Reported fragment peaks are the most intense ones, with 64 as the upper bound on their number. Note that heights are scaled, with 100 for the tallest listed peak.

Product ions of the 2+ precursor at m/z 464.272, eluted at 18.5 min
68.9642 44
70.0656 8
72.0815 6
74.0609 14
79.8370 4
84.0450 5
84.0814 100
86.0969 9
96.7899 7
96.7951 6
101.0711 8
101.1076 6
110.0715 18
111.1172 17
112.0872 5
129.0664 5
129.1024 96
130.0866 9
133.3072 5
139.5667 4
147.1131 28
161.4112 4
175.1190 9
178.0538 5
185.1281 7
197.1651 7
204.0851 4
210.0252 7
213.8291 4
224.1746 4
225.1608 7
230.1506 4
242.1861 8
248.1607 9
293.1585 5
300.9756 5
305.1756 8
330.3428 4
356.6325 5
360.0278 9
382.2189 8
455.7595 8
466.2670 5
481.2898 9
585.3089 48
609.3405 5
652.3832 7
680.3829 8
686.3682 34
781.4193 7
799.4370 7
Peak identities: 147.1131 y1, 248.1607 y2, 382.2189 b4, 481.2898 b5, 609.3405 b6, 305.1756 b6++, 680.3829 b7, 781.4193 b8, 129.1024 y1-H2O, 130.0866 y1-NH3, 230.1506 y2-H2O, 652.3832 a7, 455.7595 p-NH3++, 70.0656 immonium P, 72.0815 immonium V, 74.0609 immonium T, 84.0450 immonium Q-NH3, 84.0814 immonium K-NH3, 101.0711 immonium Q, 101.1076 immonium K, 112.0872 immonium R-NH3
Top candidate: RGPAVQATK, medium, 75%
Measured neutral mass: 926.529 Da

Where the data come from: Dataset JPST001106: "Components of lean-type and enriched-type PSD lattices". Experimental condition: organism: Rattus norvegicus. Digestion enzyme: trypsin. The fragmentation method was HCD, and the measurements were made on Q Exactive.